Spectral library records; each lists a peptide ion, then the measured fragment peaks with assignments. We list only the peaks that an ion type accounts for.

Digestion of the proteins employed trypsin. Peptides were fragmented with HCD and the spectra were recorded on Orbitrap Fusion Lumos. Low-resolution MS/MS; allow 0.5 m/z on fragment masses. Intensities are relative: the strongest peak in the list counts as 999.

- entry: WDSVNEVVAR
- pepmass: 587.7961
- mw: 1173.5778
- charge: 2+
# M/Z	rel. int.	ion
175.25	70	y1
246.28	105	y2
274.28	42	a2
285.19	299	b2-NH3
302.25	195	b2
345.35	170	y3
371.20	107	b3-H2O
389.26	116	b3
444.38	259	y4
445.40	47	y4 M+1
573.45	174	y5
670.45	63	y6-NH3
687.50	793	y6
688.44	266	y6 M+1
714.38	50	b6-NH3
786.55	321	y7
787.55	132	y7 M+1
873.58	999	y8
874.52	446	y8 M+1
970.55	63	y9-H2O
971.53	80	y9-NH3
988.56	785	y9
989.53	386	y9 M+1
//
Posterior probability: 99%

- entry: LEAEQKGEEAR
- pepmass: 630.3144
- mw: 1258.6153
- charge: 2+
# M/Z	rel. int.	ion
175.11	118	y1
215.15	202	a2
243.15	419	b2
246.13	286	y2
314.17	214	b3
375.20	108	y3
409.20	95	y7 2+
443.26	125	b4
473.90	145	y8 2+
504.27	112	y4
509.42	999	y9 2+
561.31	809	y5
562.33	243	y5 M+1
571.44	139	b5
573.91	426	y10 2+
621.56	298	prec-H2O 2+
689.45	507	y6
690.43	126	y6 M+1
817.46	362	y7
818.46	185	y7 M+1
946.53	246	y8
1014.56	115	b9
1017.52	576	y9
1018.53	299	y9 M+1
//
Posterior probability: 99%

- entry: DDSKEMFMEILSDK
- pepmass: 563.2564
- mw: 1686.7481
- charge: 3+
# M/Z	rel. int.	ion
175.09	199	y3 2+
203.07	186	a2
231.22	211	b2
262.15	319	y2
318.13	170	b3
349.18	578	y3
462.30	660	y4
575.37	999	y5
704.40	933	y6
705.45	374	y6 M+1
706.32	441	b6
707.29	211	b6 M+1
835.39	550	y7
836.35	241	y7 M+1
853.35	642	b7
854.40	415	b7 M+1
1113.45	215	b9
//
Posterior probability: 99%

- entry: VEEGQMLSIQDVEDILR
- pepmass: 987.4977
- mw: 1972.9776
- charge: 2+
# M/Z	rel. int.	ion
401.34	173	y3
516.22	164	y4
543.22	186	b5
645.46	224	y5
656.31	237	b6-H2O
744.58	350	y6
745.40	177	y6 M+1
859.47	235	y7
969.65	205	y8-H2O or b9-H2O
970.52	230	b9-NH3 or y8-NH3
1100.66	265	y9
1187.68	999	y10
1188.72	552	y10 M+1
1300.75	590	y11
1301.78	457	y11 M+1
1431.70	426	y12
1432.80	206	y12 M+1
//
Posterior probability: 99%

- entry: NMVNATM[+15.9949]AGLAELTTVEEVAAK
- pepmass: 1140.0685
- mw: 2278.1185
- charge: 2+
# M/Z	rel. int.	ion
218.13	421	y2 or a2
246.10	712	b2
289.21	359	y3
345.18	744	b3
388.29	359	y4
459.20	208	b4
517.25	331	y5
530.23	348	b5
646.36	474	y6
647.32	193	y6 M+1
745.60	388	y7
761.34	236	b7-NH3
846.51	322	y8
947.53	462	y9
948.46	266	y9 M+1
1060.55	386	y10
1061.66	233	y10 M+1
1189.72	679	y11
1190.62	337	y11 M+1
1260.71	999	y12
1261.75	668	y12 M+1
1373.81	264	y13
1430.82	839	y14
1431.82	656	y14 M+1
1501.77	718	y15
1502.73	459	y15 M+1
1648.91	215	y16
1649.92	262	y16 M+1
1749.92	251	y17
1751.08	259	y17 M+1
1935.08	272	y19
1935.94	245	y19 M+1
//
Posterior probability: 99%